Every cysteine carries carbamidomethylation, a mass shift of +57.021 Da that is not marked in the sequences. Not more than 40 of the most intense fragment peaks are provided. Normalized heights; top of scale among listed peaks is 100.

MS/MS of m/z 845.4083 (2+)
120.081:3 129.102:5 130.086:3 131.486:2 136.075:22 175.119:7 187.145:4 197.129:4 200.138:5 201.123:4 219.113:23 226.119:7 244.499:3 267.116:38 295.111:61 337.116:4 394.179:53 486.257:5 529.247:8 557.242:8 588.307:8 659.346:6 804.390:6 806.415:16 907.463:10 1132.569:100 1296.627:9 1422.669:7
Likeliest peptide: YMVYPQTFALNADR at M+1, 90%
Formula: C77H113N19O22S | Calculated monoisotopic mass: 1687.8028 Da | Share of listed intensity explained: 86% | Bond coverage: 8 of 13 | Neutral mass: 1688.802 Da (M+1 peak) | Residues whose order the peaks leave open: Y1-M2, P5-Q6, L10-D13
Fragment annotation:
120.081  immonium F
136.075  immonium Y
175.119  y1
219.113  internal-FA
226.119  internal-PQ
267.116  a2
295.111  b2
394.179  b3
529.247  a4
557.242  b4
588.307  y5
659.346  y6
806.415  y7
907.463  y8
1132.569  y10

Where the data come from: The sample was sourced from Homo sapiens. The proteins were cleaved with trypsin. Fragmentation was done with HCD.